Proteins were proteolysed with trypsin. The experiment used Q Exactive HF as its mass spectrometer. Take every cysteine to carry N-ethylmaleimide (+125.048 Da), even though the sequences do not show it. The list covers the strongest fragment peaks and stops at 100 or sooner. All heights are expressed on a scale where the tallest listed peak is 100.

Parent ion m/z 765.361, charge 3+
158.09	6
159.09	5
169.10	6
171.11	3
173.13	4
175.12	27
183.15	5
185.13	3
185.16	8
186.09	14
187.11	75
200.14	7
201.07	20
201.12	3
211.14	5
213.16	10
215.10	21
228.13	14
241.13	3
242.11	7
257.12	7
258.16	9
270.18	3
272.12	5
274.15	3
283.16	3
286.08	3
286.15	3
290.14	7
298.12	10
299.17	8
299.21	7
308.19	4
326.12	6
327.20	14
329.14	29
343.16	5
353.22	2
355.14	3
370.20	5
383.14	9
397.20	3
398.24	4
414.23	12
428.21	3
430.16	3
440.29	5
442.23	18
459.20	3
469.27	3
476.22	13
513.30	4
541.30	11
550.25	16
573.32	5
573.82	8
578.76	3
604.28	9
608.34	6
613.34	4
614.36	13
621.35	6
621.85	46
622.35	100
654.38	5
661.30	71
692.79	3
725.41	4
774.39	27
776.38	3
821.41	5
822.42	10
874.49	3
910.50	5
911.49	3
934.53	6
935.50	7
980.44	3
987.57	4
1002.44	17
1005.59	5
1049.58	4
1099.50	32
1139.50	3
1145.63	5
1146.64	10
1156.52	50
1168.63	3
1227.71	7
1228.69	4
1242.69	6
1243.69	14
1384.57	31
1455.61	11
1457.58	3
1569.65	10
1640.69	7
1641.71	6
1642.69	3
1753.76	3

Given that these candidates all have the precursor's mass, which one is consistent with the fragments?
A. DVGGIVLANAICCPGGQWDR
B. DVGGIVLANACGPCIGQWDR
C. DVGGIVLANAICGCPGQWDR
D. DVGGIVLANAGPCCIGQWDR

B

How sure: 99%
Peak identities: {"a2": 187.11, "y5": 661.30, "y9": 1156.52, "y8": 1099.50, "y10": 1384.57, "b4": 329.14, "y6": 774.39, "y1": 175.12, "b2": 215.10, "b5": 442.23, "y7": 1002.44, "y8^2+": 550.25, "int(VGGI)": 327.20, "int(GGI)": 228.13, "int(AN)": 186.09, "y3": 476.22, "a5": 414.23, "y11": 1455.61, "b6": 541.30, "int(PC-CO)": 298.12, "int(IV)": 213.16, "y12": 1569.65, "int(CGP)": 383.14, "y4": 604.28, "int(LAN)": 299.17, "int(IV-CO)": 185.16, "y2": 290.14, "y13": 1640.69, "int(ANA)": 257.12, "int(PC)": 326.12, "y1-NH3": 158.09, "b7": 654.38, "imm. W": 159.09, "b10": 910.50, "b3": 272.12, "b8": 725.41, "int(VLAN)": 398.24, "y9^2+": 578.76, "int(LA)": 185.13, "y3-NH3": 459.20, "int(GI)": 171.11, "y9-NH3": 1139.50, "int(CG)": 286.08, "y10^2+": 692.79, "y14": 1753.76, "int(GIV)": 270.18}